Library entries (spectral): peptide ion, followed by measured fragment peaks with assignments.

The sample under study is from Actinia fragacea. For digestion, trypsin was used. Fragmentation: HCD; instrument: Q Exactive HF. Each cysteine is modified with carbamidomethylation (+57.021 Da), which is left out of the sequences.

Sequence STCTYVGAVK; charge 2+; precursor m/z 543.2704
- 101.07(149)
- 102.06(105)
- 105.07(95)
- 110.07(387)
- 115.09(72)
- 116.07(402)
- 120.08(156)
- 129.10(999) "y1-H2O"
- 130.09(271) "y1-NH3"
- 133.04(642) "immonium C(cam)"
- 136.08(319) "immonium Y"
- 141.07(156)
- 143.08(343)
- 143.12(65)
- 147.11(507) "y1"
- 158.09(334)
- 161.09(410) "a2"
- 169.13(98)
- 171.08(182) "b2-H2O"
- 173.13(80)
- 175.12(132)
- 179.05(138)
- 183.15(144)
- 186.09(170)
- 187.11(109)
- 189.09(305) "b2"
- 197.13(143)
- 198.09(67)
- 200.14(86)
- 204.13(76)
- 211.14(107)
- 213.09(125)
- 215.14(76)
- 216.10(159)
- 218.15(65)
- 228.13(73) "int. VGA"
- 232.08(75)
- 234.09(101)
- 240.10(127)
- 246.18(143) "y2"
- 251.15(87)
- 262.09(110)
- 265.12(84)
- 280.11(84)
- 302.14(146)
- 317.22(109) "y3"
- 331.11(90) "b3-H2O"
- 335.15(73)
- 374.24(373) "y4"
- 376.22(74)
- 391.13(88)
- 394.72(85)
- 425.15(86) "int. CTY"
- 473.31(244) "y5"
- 535.24(71)
- 605.33(102)
- 636.37(342) "y6"
- 667.28(89)
- 695.27(104)
- 737.42(410) "y7"
- 778.30(65)
- 848.41(104)
- 897.45(378) "y8"
- 961.49(86)
ID confidence: 99%

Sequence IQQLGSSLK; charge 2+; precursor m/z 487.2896
- 101.07(191) "immonium Q"
- 110.07(168)
- 117.10(101)
- 120.08(182)
- 129.07(103)
- 129.10(607) "y1-H2O"
- 130.09(260) "y1-NH3"
- 131.12(781)
- 136.08(178)
- 143.12(98) "int. LG-CO"
- 147.11(493) "y1"
- 171.11(302) "int. LG"
- 175.12(304)
- 185.09(301)
- 186.12(85)
- 187.14(197)
- 197.13(151)
- 199.11(240)
- 201.12(98) "int. SL"
- 204.13(388)
- 208.10(139)
- 213.09(628)
- 214.16(161) "a2"
- 215.14(105)
- 225.12(383) "b2-NH3"
- 228.13(118)
- 233.13(92)
- 240.10(174)
- 242.15(801) "b2"
- 244.17(104)
- 246.13(140)
- 257.12(79) "int. QQ"
- 260.11(183)
- 260.20(213) "y2"
- 261.12(110)
- 272.17(592)
- 314.14(190)
- 330.69(161)
- 347.23(204) "y3"
- 353.18(114) "b3-NH3"
- 370.21(177) "b3"
- 400.26(799)
- 410.20(89)
- 413.23(79)
- 420.19(102)
- 421.74(594) "y8-H2O++"
- 434.26(135) "y4"
- 436.73(191)
- 469.29(207)
- 470.27(121)
- 491.28(835) "y5"
- 563.32(149)
- 574.25(93)
- 604.37(650) "y6"
- 660.37(999)
- 713.39(118)
- 714.41(347) "y7-H2O"
- 715.40(803) "y7-NH3"
- 732.42(875) "y7"
- 747.36(148)
- 775.40(215)
- 843.46(517) "y8-NH3"
- 860.48(259) "y8"
- 862.39(115)
ID confidence: 99%

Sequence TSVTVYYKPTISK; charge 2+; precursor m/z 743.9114
- 101.07(382)
- 102.06(201)
- 110.07(313)
- 120.08(219)
- 129.10(999) "y1-H2O"
- 130.09(224) "y1-NH3"
- 136.08(355) "immonium Y"
- 147.11(365) "y1"
- 161.09(177) "a2"
- 173.13(301)
- 175.12(693)
- 181.10(144)
- 183.11(199)
- 185.09(188)
- 189.09(375) "b2"
- 199.11(233)
- 201.12(428)
- 213.16(369)
- 226.12(374)
- 227.10(173)
- 228.13(319)
- 229.12(197)
- 234.14(319) "y2"
- 240.13(149)
- 242.15(330)
- 243.13(242)
- 244.09(155)
- 244.13(365)
- 244.17(236)
- 270.15(433) "b3-H2O"
- 272.12(203)
- 274.12(154)
- 275.17(443)
- 289.10(213)
- 290.14(897)
- 311.17(155)
- 326.24(255)
- 329.18(272)
- 341.22(220)
- 353.18(165)
- 357.18(193)
- 371.19(576) "b4-H2O"
- 389.20(211) "b4"
- 404.21(223)
- 415.26(599)
- 452.25(191)
- 454.23(150)
- 455.29(201)
- 470.26(273) "b5-H2O"
- 471.26(743)
- 517.30(152)
- 545.33(746) "y5"
- 600.34(158) "y10++"
- 673.42(213) "y6"
- 700.40(204)
- 761.33(300)
- 782.40(150)
- 836.48(267) "y7"
- 999.55(747) "y8"
- 1086.50(592)
- 1087.49(213)
- 1098.61(233) "y9"
- 1199.68(381) "y10"
- 1200.67(205)
ID confidence: 99%

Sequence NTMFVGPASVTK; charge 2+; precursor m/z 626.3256
- 102.06(42)
- 104.05(524) "immonium M"
- 110.07(74)
- 120.08(236) "immonium F"
- 129.07(81)
- 129.10(223) "y1-H2O"
- 130.09(57) "y1-NH3"
- 136.08(190)
- 143.08(138)
- 147.11(130) "y1"
- 157.10(52) "int. VG"
- 171.08(181)
- 173.13(40) "int. VT-CO"
- 175.12(48)
- 188.10(401) "a2"
- 198.09(254) "b2-H2O"
- 199.07(43) "b2-NH3"
- 201.12(72) "int. VT"
- 205.10(49) "int. TM-CO"
- 213.09(46)
- 215.14(54)
- 216.10(669) "b2"
- 217.08(41)
- 219.15(50)
- 226.12(61) "int. GPA"
- 229.12(50)
- 233.10(64) "int. TM"
- 248.16(129) "y2"
- 251.12(126) "int. MF-CO"
- 253.13(43)
- 260.20(59)
- 265.12(40)
- 279.12(125) "int. MF"
- 293.11(46)
- 295.14(39)
- 301.13(94)
- 302.12(44)
- 303.11(44)
- 319.14(126) "a3"
- 325.19(50) "int. VGPA"
- 329.13(212) "b3-H2O"
- 330.11(65) "b3-NH3"
- 347.14(298) "b3"
- 347.23(81) "y3"
- 366.21(45)
- 377.18(47)
- 380.16(41) "int. TMF"
- 384.22(45)
- 394.21(86)
- 412.22(74)
- 434.26(149) "y4"
- 441.20(40)
- 472.28(58)
- 476.20(48) "b4-H2O"
- 493.28(49)
- 494.21(101) "b4"
- 602.35(284) "y6"
- 641.36(58) "y7-H2O"
- 659.37(999) "y7"
- 719.37(64)
- 758.44(592) "y8"
- 767.37(56)
- 905.51(593) "y9"
- 1036.55(290) "y10"
ID confidence: 99%